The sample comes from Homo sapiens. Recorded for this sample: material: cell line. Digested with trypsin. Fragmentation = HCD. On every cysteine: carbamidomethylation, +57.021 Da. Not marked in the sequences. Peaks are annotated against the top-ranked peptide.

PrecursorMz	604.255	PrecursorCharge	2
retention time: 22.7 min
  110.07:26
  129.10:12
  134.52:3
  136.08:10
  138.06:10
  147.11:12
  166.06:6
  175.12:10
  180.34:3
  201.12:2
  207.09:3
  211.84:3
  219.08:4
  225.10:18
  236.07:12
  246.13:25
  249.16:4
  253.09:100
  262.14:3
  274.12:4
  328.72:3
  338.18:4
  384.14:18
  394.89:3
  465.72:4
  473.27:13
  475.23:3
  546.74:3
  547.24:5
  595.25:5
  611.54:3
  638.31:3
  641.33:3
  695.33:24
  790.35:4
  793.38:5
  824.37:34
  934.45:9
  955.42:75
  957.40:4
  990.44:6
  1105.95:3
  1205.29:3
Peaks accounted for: 175.12 y1 +R; 338.18 y2 +Y; 638.31 y4 +YH; 695.33 y5 +G; 824.37 y6 +E; 955.42 y7 +M; 546.74 y8 2+ +H; 253.09 b2 +DH; 384.14 b3 +M; 225.10 a2; 595.25 prec-H2O 2+; 110.07 imm(H); 136.08 imm(Y)
Top hit: DHMEGYHYR
Posterior probability: 99%
Chemical formula: C52H70N16O16S
Explained intensity: 65%
Protein match: Trophoblast glycoprotein (TPBG, Q13641)
Protein's organism: Homo sapiens
Precursor neutral mass: 1206.495 Da
Residues whose order the peaks leave open: Y6-H7